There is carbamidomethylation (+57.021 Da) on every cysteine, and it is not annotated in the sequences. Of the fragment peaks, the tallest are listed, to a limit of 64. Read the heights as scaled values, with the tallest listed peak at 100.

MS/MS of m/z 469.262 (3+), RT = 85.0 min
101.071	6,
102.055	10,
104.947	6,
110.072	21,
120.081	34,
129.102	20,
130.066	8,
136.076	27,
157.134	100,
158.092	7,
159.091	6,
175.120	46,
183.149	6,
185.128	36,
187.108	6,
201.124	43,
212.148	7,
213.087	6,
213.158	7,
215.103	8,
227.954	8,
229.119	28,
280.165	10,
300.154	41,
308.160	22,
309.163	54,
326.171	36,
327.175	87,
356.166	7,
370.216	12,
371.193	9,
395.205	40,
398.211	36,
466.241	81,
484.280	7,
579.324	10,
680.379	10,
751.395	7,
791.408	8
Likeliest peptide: AIDLALETLAGYR - 0.99
PTMs: none
Intensity explained: 54%
Backbone bonds with an ion: 8 of 12
Protein match: Peptidase, M16 (Pitrilysin) family (MXAN_0792, Q1DE68)
Protein positions: 361-373
Protein's organism: Myxococcus xanthus
Neutral mass: 1404.764 Da
Stretches of unproven order: A1-I2, L4-A5, L6-E7, G11-Y12
Matched peaks:
| m/z | ion |
|---|---|
| 102.055 | immonium E |
| 136.076 | immonium Y |
| 157.134 | a2 |
| 158.092 | y1-17 |
| 175.120 | y1 |
| 185.128 | b2 |
| 201.124 | internal-ID-28 |
| 229.119 | internal-ID |
| 300.154 | b3 |
| 395.205 | y3 |
| 466.241 | y4 |
| 484.280 | b5 |
| 579.324 | y5 |
| 680.379 | y6 |
| 791.408 | y7-18 |

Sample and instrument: Sample origin: Myxococcus xanthus DK 1622. Conditions of this sample: strain: DK1622 derivative. Digestion enzyme: trypsin. The peptides were measured on Q Exactive.